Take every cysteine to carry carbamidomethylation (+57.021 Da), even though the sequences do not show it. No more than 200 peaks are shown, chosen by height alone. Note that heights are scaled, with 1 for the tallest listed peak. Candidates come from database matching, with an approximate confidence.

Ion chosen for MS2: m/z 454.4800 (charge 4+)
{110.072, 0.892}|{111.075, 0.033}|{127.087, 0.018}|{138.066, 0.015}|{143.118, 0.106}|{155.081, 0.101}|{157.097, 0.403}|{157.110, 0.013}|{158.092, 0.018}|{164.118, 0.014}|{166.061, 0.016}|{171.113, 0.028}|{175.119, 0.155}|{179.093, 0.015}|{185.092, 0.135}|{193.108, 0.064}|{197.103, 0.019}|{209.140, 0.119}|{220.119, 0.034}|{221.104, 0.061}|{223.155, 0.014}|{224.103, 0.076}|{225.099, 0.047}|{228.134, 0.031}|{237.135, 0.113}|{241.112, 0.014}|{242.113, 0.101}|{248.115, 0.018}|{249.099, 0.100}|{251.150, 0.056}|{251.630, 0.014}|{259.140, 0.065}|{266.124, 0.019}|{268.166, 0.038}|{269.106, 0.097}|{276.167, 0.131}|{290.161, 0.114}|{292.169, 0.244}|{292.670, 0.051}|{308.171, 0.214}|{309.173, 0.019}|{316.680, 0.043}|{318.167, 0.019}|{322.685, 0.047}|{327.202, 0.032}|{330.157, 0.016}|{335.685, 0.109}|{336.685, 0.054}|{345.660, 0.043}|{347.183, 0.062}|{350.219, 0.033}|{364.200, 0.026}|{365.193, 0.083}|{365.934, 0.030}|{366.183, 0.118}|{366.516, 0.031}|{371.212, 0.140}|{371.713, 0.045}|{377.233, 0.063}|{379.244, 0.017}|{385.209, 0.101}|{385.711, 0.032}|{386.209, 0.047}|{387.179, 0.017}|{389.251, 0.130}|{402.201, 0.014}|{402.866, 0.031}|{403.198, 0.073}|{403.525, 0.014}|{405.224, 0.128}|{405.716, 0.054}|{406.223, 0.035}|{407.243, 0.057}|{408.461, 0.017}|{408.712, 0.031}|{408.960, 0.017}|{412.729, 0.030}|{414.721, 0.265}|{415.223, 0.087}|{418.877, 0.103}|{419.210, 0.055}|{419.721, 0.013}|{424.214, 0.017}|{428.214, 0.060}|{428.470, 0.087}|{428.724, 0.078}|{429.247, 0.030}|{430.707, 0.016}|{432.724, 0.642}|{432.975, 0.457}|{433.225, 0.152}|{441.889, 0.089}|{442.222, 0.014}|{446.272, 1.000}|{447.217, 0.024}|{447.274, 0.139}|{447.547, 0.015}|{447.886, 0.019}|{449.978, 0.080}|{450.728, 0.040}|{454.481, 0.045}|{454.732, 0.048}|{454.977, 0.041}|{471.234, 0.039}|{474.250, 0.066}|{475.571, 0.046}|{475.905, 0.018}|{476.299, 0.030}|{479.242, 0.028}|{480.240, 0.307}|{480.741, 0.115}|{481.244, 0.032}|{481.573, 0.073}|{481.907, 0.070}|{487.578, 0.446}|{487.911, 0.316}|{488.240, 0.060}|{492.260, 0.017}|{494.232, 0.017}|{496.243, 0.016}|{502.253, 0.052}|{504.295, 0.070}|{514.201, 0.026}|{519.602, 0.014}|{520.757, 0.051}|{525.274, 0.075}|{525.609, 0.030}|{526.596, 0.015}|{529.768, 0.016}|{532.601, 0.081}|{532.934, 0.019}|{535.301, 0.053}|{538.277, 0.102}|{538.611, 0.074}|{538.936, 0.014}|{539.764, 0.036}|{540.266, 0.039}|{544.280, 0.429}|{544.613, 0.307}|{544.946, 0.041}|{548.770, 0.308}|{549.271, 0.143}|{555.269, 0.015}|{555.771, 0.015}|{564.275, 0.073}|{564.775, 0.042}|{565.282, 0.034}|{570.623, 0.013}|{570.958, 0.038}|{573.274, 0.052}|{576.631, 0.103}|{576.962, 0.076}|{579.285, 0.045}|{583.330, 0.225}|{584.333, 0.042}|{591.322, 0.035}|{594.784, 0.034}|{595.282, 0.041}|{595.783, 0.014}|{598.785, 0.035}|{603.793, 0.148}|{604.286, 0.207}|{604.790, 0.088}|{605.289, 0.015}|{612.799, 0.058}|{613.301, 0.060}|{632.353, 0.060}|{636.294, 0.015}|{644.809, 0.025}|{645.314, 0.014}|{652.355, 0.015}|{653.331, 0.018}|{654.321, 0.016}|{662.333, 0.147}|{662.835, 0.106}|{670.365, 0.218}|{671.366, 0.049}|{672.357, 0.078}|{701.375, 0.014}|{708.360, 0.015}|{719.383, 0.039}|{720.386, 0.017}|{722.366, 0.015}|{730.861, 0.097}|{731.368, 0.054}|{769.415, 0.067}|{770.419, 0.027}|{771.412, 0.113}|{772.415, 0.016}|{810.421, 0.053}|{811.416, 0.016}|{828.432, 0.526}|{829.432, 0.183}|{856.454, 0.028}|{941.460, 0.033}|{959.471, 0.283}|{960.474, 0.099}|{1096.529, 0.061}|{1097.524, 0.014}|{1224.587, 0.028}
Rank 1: SPGLHVQHMGTSHGITR, 90%
Mods: none
Calculated monoisotopic mass: 1813.9006 Da
Precursor error: -5.3 ppm
Explained intensity: 80%
Backbone bonds with an ion: 16 of 16
From protein: Coiled-coil domain-containing protein 6 (CCDC6, Q16204)
Location: 395-411
Protein's organism: Homo sapiens
Neutral mass: 1813.891 Da
Interpreted peaks: imm(H) (110.072), imm(H) isotope (111.075), internal-PG-CO (127.087), internal-GL-CO (143.118), internal-PG (155.081), a2+ (157.097), y1-H2O+ (157.110), y1-NH3+ (158.092), internal-GL (171.113), y1+ (175.119), b2+ (185.092), internal-SH-CO (197.103), internal-HV-CO (209.140), internal-LH-CO (223.155), b3-H2O+ (224.103), internal-SH (225.099), internal-VQ (228.134), internal-HV (237.135), internal-HM-CO (241.112), b3+ (242.113), internal-LH (251.150), y2-NH3+ (259.140), internal-QH (266.124), internal-PGL (268.166), internal-HM (269.106), y2+ (276.167), y5++ (292.169), y5++ isotope (292.670), internal-GLH (308.171), internal-GLH isotope (309.173), y6++ (335.685), internal-LHV (350.219), internal-HVQ (365.193), y10+++ (366.183), y10+++ isotope (366.516), y3+ (389.251), internal-PGLH (405.224), y8-H2O++ (405.716), internal-PGLH isotope (406.223), internal-GLHV (407.243), y15++++ (408.461), y15++++ isotope (408.712), y15++++ 2nd isotope (408.960), y8++ (414.721), y8++ isotope (415.223), b8-H2O++ (419.721), b8++ (428.724), y4-NH3+ (429.247), y16++++ (432.724), y16++++ isotope (432.975), y16++++ 2nd isotope (433.225), y12+++ (441.889), y12+++ isotope (442.222), y4+ (446.272), y4+ isotope (447.274), precursor-H2O++++ (449.978), precursor++++ (454.481), precursor++++ isotope (454.732), y9-H2O++ (471.234), b5-H2O+ (474.250), y9++ (480.240), y9++ isotope (480.741), y9++ 2nd isotope (481.244), y13+++ (487.578), y13+++ isotope (487.911), b5+ (492.260), internal-HVQH (502.253), internal-PGLHV (504.295), y14+++ (525.274), y14+++ isotope (525.609), y10-H2O++ (539.764), y10-H2O++ isotope (540.266), y15+++ (544.280), y15+++ isotope (544.613), y15+++ 2nd isotope (544.946), y10++ (548.770), y10++ isotope (549.271), b11-H2O++ (564.275), b11-H2O++ isotope (564.775), b11-H2O++ 2nd isotope (565.282), b11++ (573.274), y16+++ (576.631), y16+++ isotope (576.962), y5+ (583.330), y5+ isotope (584.333), b6+ (591.322), y11-H2O++ (603.793), y11-NH3++ (604.286), y11-NH3++ isotope (604.790), y11-NH3++ 2nd isotope (605.289), y11++ (612.799), y11++ isotope (613.301), internal-PGLHVQ (632.353), y6-H2O+ (652.355), y6-NH3+ (653.331), y12++ (662.333), y12++ isotope (662.835), y6+ (670.365), y6+ isotope (671.366), b7-H2O+ (701.375), b7+ (719.383), b7+ isotope (720.386), y13++ (730.861), y13++ isotope (731.368), y7+ (771.412), y7+ isotope (772.415), y8-H2O+ (810.421), y8+ (828.432), y8+ isotope (829.432), y9-H2O+ (941.460), y9+ (959.471), y9+ isotope (960.474), y10+ (1096.529), y10+ isotope (1097.524), y11+ (1224.587)

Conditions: Species of origin: Homo sapiens. The fragmentation method was HCD.